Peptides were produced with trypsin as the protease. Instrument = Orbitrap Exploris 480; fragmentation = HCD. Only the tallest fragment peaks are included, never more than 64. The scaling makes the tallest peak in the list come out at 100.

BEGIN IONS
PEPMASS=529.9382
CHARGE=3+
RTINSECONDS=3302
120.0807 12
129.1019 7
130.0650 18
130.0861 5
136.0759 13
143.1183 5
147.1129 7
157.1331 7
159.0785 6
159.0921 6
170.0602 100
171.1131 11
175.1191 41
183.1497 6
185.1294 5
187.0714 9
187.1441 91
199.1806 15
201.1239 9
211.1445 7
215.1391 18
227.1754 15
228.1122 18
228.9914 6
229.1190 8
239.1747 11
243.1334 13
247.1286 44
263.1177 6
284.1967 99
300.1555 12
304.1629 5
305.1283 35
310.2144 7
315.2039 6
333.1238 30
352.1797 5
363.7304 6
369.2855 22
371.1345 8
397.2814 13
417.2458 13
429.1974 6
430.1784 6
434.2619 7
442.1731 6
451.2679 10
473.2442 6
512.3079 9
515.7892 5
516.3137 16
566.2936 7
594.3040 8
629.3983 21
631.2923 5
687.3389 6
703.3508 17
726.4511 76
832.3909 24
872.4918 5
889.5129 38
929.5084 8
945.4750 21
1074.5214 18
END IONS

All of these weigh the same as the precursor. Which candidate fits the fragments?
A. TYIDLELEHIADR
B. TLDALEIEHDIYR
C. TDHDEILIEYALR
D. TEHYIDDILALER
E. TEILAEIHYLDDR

Option B. Number of matched b and y ions: 1 for A, 12 for B, 1 for C, 3 for D and 1 for E.

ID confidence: 99%
Identified fragments: a_2 = 187.1441 | y_1 = 175.1191 | y_6 = 832.3909 | y_7 = 945.4750 | b_2 = 215.1391 | y_8 = 1074.5214 | y_5 = 703.3508 | imm. Y = 136.0759 | LDA internal = 300.1555 | y_3 = 451.2679 | y_9++ = 594.3040 | y_4 = 566.2936 | DALE internal = 429.1974 | y_7++ = 473.2442 | y_11++ = 687.3389 | y_5++ = 352.1797